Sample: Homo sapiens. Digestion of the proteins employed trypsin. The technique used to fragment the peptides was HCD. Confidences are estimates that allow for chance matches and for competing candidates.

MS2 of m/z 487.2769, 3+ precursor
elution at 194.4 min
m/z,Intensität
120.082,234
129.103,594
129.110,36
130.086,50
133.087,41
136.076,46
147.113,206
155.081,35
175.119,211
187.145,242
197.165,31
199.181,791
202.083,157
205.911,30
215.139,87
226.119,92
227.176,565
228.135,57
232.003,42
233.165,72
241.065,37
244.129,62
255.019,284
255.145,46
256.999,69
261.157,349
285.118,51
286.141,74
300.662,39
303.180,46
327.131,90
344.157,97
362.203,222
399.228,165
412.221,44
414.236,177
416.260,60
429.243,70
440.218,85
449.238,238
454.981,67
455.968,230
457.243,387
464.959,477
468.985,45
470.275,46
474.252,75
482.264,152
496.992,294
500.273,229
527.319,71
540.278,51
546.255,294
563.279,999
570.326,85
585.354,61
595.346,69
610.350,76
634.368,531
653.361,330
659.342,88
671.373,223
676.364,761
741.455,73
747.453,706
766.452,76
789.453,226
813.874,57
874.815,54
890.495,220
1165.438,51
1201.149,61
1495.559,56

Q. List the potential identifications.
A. (carb)-KGDILTLLNSTNK
Reliability: firm

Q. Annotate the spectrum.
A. 129.103 is y1-H2O | 130.086 is y1-NH3 | 147.113 is y1 | 244.129 is y2-NH3 | 261.157 is y2 | 286.141 is internal GDI | 327.131 is b3-NH3 | 344.157 is b3 | 362.203 is y3 | 429.243 is a4 | 440.218 is b4-NH3 | 449.238 is y4 | 457.243 is b4 | 546.255 is y5-NH3 | 563.279 is y5 | 570.326 is b5 | 653.361 is b6-H2O | 659.342 is y6-NH3 | 671.373 is b6 | 676.364 is y6 | 766.452 is b7-H2O | 789.453 is y7 | 890.495 is y8

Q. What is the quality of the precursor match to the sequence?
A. The error is +3.2 ppm, given a calculated m/z of 487.2753.